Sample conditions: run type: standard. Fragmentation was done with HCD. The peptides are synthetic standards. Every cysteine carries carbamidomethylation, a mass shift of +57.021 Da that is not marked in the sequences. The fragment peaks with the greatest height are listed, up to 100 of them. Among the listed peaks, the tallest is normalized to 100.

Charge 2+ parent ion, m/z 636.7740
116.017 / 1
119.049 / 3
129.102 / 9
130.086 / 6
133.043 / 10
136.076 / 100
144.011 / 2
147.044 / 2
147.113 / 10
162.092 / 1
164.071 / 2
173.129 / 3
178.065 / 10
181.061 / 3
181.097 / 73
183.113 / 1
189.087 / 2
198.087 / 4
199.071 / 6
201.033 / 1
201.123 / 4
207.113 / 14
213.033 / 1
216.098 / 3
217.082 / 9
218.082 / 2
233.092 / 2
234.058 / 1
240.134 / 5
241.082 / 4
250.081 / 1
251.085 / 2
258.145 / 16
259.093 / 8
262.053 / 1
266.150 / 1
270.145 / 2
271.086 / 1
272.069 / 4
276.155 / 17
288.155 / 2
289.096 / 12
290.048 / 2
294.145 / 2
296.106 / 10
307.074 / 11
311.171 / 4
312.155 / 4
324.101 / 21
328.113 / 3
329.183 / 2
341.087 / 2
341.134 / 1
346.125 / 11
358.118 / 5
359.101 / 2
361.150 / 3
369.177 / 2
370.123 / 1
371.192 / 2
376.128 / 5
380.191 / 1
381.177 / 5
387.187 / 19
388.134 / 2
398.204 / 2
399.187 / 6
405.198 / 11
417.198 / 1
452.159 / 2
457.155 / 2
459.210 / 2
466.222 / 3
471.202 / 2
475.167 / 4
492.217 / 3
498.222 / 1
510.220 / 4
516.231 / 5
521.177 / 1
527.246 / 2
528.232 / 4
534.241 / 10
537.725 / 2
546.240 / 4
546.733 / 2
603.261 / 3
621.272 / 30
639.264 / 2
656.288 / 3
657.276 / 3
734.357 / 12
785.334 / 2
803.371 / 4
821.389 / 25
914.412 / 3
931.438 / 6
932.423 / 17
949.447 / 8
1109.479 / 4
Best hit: YCQSLSEEEK
ID confidence: confident
Modifications: only the fixed ones
Precursor mass error: -0.4 ppm
Neutral mass: 1271.533 Da
Residues the ladder does not order: none
Identified fragments:
- y1-H2O, 129.102
- y1-NH3, 130.086
- immonium C(cam), 133.043
- immonium Y, 136.076
- y1, 147.113
- internal-SL-CO, 173.129
- internal-SL-H2O, 183.113
- internal-SE-CO, 189.087
- internal-QS-H2O, 198.087
- internal-SE-H2O, 199.071
- internal-SL, 201.123
- internal-QS, 216.098
- internal-SE, 217.082
- internal-EE-H2O, 241.082
- y2-H2O, 258.145
- internal-EE, 259.093
- internal-SLS-H2O, 270.145
- y2, 276.155
- internal-SLS, 288.155
- internal-CQ, 289.096
- a2, 296.106
- internal-QSL-H2O, 311.171
- b2, 324.101
- internal-SEE-H2O, 328.113
- internal-QSL, 329.183
- internal-SEE, 346.125
- internal-CQS-H2O, 358.118
- internal-EEE-H2O, 370.123
- internal-CQS, 376.128
- y3-H2O, 387.187
- internal-EEE, 388.134
- y3, 405.198
- internal-SLSE, 417.198
- b3, 452.159
- internal-LSEE, 459.210
- y8-H2O++, 466.222
- internal-SEEE, 475.167
- y4-H2O, 516.231
- b4-H2O, 521.177
- y4, 534.241
- y9-H2O++, 546.240
- y9-NH3++, 546.733
- y5-H2O, 603.261
- y5, 621.272
- y6, 734.357
- y7-H2O, 803.371
- y7, 821.389
- y8-H2O, 931.438
- y8-NH3, 932.423
- y8, 949.447
- y9, 1109.479